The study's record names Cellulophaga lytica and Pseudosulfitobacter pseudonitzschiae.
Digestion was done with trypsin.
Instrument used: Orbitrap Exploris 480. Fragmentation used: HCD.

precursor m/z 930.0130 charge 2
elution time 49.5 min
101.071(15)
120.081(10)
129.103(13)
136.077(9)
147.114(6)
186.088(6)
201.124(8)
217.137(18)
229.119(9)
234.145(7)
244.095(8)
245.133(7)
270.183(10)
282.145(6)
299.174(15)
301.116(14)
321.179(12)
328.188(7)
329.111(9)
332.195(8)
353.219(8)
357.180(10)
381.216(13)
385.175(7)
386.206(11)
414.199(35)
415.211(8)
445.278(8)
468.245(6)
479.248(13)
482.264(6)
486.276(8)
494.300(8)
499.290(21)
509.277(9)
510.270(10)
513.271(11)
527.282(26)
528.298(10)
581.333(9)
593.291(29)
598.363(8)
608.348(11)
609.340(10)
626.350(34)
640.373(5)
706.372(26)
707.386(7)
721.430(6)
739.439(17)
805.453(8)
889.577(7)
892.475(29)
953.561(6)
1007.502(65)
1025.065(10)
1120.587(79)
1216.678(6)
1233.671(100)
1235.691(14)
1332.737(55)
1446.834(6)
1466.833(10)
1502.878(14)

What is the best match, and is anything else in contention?
- LDQGLVLLDSVINSASSK	0.99

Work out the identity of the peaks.
101.071: imm Q
129.103: y1-H2O
147.114: y1
186.088: internal QG
201.124: a2
229.119: b2
234.145: y2
244.095: internal DQ
270.183: internal GLV
299.174: internal QGL
301.116: internal DQG
321.179: y3
357.180: b3
386.206: a4
414.199: b4
479.248: y5
499.290: a5
509.277: b5-H2O
527.282: b5
593.291: y6
608.348: b6-H2O
626.350: b6
706.372: y7
721.430: b7-H2O
739.439: b7
805.453: y8
892.475: y9
1007.502: y10
1120.587: y11
1233.671: y12
1332.737: y13